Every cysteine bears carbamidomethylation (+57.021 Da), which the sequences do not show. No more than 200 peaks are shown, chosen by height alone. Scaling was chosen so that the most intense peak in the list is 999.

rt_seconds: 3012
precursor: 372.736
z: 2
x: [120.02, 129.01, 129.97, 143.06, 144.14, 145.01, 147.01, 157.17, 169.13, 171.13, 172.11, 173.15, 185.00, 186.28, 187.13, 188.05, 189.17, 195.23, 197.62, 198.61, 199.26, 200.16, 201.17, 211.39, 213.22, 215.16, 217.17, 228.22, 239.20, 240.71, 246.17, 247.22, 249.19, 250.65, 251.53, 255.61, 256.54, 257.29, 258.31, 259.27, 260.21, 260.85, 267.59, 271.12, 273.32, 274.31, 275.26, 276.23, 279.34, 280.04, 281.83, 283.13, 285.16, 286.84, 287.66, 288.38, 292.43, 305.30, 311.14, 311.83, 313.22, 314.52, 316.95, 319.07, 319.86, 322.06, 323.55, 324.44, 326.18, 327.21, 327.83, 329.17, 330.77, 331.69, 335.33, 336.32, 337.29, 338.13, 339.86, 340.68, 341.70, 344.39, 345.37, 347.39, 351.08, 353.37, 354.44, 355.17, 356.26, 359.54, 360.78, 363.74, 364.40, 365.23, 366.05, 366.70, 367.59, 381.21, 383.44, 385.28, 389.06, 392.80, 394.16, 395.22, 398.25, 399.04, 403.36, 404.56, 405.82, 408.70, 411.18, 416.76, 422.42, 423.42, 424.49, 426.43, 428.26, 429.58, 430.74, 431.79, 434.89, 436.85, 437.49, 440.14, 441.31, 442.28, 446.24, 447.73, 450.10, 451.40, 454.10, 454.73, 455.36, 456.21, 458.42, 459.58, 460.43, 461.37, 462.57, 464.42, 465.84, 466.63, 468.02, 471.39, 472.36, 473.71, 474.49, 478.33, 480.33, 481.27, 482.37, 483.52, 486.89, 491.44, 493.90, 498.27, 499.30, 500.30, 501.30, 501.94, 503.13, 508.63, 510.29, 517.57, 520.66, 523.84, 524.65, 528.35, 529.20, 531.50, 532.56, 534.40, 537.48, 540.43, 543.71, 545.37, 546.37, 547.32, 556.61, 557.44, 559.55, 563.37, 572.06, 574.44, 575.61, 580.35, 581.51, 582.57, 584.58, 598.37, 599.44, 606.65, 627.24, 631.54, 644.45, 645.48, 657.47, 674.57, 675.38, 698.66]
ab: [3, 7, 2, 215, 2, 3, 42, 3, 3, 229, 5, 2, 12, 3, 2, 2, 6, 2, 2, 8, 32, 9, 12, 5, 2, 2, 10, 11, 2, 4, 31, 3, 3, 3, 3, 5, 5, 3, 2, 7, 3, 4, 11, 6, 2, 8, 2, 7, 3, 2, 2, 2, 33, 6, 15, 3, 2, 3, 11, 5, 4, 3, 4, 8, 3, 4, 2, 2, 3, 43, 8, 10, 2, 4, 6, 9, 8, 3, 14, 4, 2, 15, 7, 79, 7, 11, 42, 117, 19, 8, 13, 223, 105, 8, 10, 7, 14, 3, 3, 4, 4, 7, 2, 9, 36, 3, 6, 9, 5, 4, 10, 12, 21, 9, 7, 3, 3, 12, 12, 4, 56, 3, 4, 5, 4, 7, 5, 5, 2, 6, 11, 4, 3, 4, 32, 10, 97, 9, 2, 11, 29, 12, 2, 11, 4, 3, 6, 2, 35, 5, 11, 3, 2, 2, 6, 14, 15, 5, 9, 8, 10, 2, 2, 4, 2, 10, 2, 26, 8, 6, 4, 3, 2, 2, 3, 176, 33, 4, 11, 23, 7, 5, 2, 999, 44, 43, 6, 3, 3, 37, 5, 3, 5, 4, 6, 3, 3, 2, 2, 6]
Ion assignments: 147.01 y1 +K, 246.17 y2 +V, 347.39 y3 +T, 460.43 y4 +L, 574.44 y5 +N, 171.13 b2 +GL, 285.16 b3 +N, 398.25 b4 +L, 598.37 b6 +TV, 557.44 y5-NH3, 580.35 b6-H2O, 143.06 a2, 363.74 prec-H2O(2+), 461.37 y4 M+1, 575.61 y5 M+1, 581.51 b6-H2O M+1, 599.44 b6 M+1
Best candidate: GLNLTVK
Estimated confidence: confident
PTMs: none
Theoretical neutral mass: 743.4541 Da
Bonds covered: 5 of 6
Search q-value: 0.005
Protein: Fe-S cluster assembly ATPase SufC (sufC, A0A8I2GMN1)
Species: Rhizobium leguminosarum

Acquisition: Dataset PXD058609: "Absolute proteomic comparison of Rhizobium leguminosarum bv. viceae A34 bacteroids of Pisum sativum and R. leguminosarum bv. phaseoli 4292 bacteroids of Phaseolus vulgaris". Bacteroid proteomes of near isogenic Rhizobium leguminosarum strains were compared between pea nodules (bv. viciae A34) and common bean nodules (bv. phaseoli 4292). Absolute protein abundance was measured with a Hi3 spike-in standard, using three biological replicates each run three times. The sample: material: root nodule bacteroids. Proteins were subjected to digestion with trypsin. Acquired on LTQ Orbitrap with CID. Fragment m/z values are accurate only to about 0.5.